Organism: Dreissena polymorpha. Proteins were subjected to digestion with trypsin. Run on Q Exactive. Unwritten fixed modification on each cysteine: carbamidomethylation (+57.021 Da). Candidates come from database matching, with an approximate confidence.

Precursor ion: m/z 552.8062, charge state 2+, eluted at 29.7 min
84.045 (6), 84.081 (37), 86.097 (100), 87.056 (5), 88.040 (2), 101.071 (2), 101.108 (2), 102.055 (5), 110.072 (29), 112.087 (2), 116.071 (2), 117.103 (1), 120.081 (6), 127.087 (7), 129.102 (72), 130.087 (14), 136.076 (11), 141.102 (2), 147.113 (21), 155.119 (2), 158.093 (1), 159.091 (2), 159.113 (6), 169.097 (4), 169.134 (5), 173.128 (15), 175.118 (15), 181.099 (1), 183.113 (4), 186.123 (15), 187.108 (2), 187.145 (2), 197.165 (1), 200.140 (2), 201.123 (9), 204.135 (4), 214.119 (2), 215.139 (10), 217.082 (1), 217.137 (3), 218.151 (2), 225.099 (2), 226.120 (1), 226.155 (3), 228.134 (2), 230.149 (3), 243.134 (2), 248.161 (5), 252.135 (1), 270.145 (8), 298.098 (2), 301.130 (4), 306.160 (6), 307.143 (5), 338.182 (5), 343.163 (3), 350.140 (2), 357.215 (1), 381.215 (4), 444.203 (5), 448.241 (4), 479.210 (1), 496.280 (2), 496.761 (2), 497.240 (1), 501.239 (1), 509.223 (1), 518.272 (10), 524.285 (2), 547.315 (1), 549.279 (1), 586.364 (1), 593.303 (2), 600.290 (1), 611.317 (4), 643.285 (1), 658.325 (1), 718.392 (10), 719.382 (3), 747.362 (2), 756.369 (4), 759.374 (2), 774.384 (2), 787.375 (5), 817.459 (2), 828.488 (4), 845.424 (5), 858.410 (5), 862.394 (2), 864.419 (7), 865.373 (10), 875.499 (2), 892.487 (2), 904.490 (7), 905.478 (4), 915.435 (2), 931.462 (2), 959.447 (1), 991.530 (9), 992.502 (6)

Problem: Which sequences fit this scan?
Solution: ISSVSIHYAK (confidence 0.99)

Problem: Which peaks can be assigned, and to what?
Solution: 84.08 (Imm-K-NH3), 86.10 (Imm-L/I), 101.11 (Imm-K), 110.07 (Imm-H), 129.10 (y1-H2O), 130.09 (y1-NH3), 136.08 (Imm-Y), 147.11 (y1), 159.11 (int. SV-CO), 169.10 (int. SV-H2O), 173.13 (a2), 183.11 (b2-H2O), 187.11 (int. SV), 200.14 (y2-H2O), 201.12 (b2), 218.15 (y2), 270.15 (b3-H2O), 301.13 (int. HY), 338.18 (int. SIH), 381.22 (y3), 501.24 (y4-NH3), 518.27 (y4), 718.39 (y6), 817.46 (y7), 904.49 (y8), 991.53 (y9)

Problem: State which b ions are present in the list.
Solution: b2.